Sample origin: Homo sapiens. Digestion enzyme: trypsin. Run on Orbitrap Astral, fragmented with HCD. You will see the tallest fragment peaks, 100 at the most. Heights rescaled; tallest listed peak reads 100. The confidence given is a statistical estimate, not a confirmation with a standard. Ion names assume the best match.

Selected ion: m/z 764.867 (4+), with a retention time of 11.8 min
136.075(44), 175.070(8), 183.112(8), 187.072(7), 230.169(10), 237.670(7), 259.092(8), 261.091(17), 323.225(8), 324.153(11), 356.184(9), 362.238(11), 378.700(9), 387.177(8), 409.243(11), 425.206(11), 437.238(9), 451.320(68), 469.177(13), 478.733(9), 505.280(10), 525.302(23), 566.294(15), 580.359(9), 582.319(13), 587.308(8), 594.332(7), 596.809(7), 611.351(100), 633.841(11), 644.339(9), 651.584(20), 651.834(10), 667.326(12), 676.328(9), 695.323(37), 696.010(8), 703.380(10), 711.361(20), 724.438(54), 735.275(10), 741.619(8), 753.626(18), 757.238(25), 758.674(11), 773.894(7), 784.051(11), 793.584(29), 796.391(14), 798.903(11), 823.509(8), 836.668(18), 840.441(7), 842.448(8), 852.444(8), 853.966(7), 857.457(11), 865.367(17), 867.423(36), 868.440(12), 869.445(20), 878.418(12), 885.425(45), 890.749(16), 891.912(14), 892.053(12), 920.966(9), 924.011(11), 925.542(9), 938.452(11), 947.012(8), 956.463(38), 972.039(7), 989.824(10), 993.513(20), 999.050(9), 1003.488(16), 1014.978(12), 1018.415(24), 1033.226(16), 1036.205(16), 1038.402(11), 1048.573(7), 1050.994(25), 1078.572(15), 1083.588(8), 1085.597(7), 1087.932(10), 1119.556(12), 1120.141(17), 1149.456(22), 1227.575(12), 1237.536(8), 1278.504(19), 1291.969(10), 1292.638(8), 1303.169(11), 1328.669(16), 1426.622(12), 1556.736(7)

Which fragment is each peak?
immonium Y = 136.075, internal PPE = 324.153, b1 = 362.238, internal PPEI = 437.238, y1 = 451.320, b2 = 525.302, b3 = 582.319, y2-NH3 = 594.332, y2 = 611.351, y8-NH3++ = 695.323, b4 = 711.361, y3 = 724.438, y4 = 823.509, b6-H2O = 867.423, b6 = 885.425, b7-H2O = 938.452, b7 = 956.463, y14++ = 1050.994, y6 = 1083.588

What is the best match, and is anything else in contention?
[TMTpro]-GYGESSAPPEIEEYC[Carbamidomethyl]MEVLC[Carbamidomethyl]K[TMTpro]
Posterior probability: 99%

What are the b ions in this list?
b1, b2, b3, b4, b6 and b7.

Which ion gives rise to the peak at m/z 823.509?
m/z 823.509 corresponds to y4, i.e. the last 4 residues (VLCK), charge 1+.

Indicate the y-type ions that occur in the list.
y1, y2, y3, y4, y6 and y14.

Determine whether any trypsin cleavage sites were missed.
None present.